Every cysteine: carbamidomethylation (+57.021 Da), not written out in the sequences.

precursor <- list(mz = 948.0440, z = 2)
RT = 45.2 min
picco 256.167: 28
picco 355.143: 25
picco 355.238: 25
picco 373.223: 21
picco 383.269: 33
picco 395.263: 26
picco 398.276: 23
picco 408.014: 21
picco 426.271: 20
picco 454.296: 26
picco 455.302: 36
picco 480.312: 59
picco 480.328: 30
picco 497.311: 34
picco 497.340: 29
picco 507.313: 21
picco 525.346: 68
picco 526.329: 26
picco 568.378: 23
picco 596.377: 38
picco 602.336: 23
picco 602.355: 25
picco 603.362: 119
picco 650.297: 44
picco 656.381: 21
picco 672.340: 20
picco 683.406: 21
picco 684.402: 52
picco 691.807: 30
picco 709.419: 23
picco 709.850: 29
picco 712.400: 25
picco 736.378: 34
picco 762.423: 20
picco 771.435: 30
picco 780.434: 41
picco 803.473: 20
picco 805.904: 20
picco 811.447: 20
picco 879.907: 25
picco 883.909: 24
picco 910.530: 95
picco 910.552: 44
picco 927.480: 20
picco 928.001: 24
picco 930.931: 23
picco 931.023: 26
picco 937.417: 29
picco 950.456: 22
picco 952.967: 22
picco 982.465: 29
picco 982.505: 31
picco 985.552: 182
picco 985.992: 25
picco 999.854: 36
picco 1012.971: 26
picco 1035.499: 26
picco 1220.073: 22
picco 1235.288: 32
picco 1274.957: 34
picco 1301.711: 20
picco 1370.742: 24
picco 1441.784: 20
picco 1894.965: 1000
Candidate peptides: {"VVGVVAASNLPADVPAFLR": 0.90}
Error: +3.1 ppm
Matched intensity: 25%
Organism: Caulobacter vibrioides
Residues whose order the peaks leave open: V1-G3, N9-L10, P11-V14, P15-R19
Matched peaks: {"603.362": "y5", "985.552": "y9", "1370.742": "y13", "1441.784": "y14", "256.167": "b3", "355.238": "b4", "454.296": "b5", "525.346": "b6", "596.377": "b7", "683.406": "b8", "910.530": "b10", "712.400": "y14-H2O++", "762.423": "y15-NH3++", "811.447": "y16-H2O++", "780.434": "b9-NH3", "568.378": "a7"}

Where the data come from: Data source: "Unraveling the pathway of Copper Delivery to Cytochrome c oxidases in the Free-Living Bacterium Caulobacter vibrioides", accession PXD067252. The analysed material came from Caulobacter vibrioides NA1000. Sample conditions: strain: NA1000; material: whole cells. For digestion, trypsin was used. Run on timsTOF Pro.